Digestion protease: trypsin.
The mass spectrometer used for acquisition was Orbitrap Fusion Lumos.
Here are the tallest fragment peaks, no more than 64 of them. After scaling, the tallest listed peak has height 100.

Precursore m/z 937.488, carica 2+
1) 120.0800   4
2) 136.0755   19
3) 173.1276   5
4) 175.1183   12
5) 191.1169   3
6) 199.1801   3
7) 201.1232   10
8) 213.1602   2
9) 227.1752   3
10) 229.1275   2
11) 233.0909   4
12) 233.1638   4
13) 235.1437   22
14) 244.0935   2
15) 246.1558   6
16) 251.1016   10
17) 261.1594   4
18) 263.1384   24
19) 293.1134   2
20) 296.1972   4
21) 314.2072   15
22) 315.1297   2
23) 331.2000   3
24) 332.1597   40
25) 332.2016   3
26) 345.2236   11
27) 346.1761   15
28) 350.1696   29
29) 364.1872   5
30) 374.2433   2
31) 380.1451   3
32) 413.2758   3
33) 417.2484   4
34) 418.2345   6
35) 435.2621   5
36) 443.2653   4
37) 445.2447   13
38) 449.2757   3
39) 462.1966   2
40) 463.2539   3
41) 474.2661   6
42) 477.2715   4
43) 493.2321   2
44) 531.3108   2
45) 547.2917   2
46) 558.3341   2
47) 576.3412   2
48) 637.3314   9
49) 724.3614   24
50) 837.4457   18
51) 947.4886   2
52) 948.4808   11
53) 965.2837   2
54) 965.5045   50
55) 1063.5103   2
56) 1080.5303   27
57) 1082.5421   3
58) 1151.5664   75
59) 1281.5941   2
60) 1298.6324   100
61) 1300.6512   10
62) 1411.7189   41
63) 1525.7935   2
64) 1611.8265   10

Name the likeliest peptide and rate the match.
#1 VYSLLFADQLSYEVAR [0.99]

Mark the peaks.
{"y11": 1298.6324, "y10": 1151.5664, "y8": 965.5045, "y12": 1411.7189, "b3-18": 332.1597, "b3": 350.1696, "y9": 1080.5303, "y6": 724.3614, "b2": 263.1384, "a2": 235.1437, "immonium Y": 136.0755, "y7": 837.4457, "internal-YSL-18": 346.1761, "internal-SLL": 314.2072, "b4-18": 445.2447, "y1": 175.1183, "y3": 345.2236, "y8-17": 948.4808, "internal-YS": 251.1016, "y14": 1611.8265, "internal-SL": 201.1232, "y5": 637.3314, "y2": 246.1558, "y4": 474.2661, "a4": 435.2621, "internal-SL-28": 173.1276, "internal-YSL": 364.1872, "internal-SLL-18": 296.1972, "internal-LF": 261.1594, "internal-YSLL": 477.2715, "internal-LF-28": 233.1638, "internal-YS-18": 233.0909, "immonium F": 120.0800, "b4": 463.2539, "internal-LL": 227.1752, "internal-SYE": 380.1451, "internal-LL-28": 199.1801, "internal-YE": 293.1134, "y9-17": 1063.5103, "internal-FADQ": 462.1966, "internal-LLF": 374.2433, "y2-17": 229.1275, "internal-DQ": 244.0935, "internal-LSYE": 493.2321, "y8-18": 947.4886, "internal-ADQ": 315.1297, "b5": 576.3412}

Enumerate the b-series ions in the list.
b2, b3, b4 and b5.